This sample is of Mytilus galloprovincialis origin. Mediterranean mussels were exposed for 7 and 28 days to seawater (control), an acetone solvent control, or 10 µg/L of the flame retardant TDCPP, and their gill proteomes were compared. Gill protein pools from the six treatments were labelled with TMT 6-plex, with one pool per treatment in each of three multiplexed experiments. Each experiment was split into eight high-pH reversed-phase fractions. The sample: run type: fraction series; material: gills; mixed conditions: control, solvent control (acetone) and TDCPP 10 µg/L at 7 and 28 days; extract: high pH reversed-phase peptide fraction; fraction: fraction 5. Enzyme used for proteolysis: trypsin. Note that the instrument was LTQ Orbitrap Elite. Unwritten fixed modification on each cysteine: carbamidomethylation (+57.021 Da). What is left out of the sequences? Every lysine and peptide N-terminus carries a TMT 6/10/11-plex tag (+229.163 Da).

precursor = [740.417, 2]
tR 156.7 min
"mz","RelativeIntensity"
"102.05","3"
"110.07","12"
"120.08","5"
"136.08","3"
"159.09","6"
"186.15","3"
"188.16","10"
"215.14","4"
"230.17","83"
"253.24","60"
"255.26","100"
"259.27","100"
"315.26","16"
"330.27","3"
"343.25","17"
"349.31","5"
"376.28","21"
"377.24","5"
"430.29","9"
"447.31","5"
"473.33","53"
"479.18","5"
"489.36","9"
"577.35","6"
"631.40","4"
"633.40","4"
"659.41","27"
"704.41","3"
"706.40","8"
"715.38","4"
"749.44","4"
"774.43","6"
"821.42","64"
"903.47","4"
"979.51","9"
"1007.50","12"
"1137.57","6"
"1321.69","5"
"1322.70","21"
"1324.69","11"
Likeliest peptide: ISFEDWPK (99%)
Mods: only the fixed ones
Formula: C65[13C]8H108N12[15N]2O18
Calculated mass: 1478.8175 Da
Matched intensity: 49%
Bond coverage: 7 of 7
Protein match: Prostaglandin-H2 D-isomerase / glutathione transferase (MGAL_10B073518, A0A8B6DIX4)
Organism: Mytilus galloprovincialis
Observed mass: 1478.819 Da
Fragment matches: imm(E) = 102.05 | imm(F) = 120.08 | imm(W) = 159.09 | tag ion = 230.17 | a1+ = 315.26 | b1+ = 343.25 | y1+ = 376.28 | b2+ = 430.29 | y2+ = 473.33 | int(SFED) = 479.18 | b3+ = 577.35 | y3+ = 659.41 | b4+ = 706.40 | y4+ = 774.43 | b5+ = 821.42 | y5+ = 903.47 | a6+ = 979.51 | b6+ = 1007.50 | y7+ = 1137.57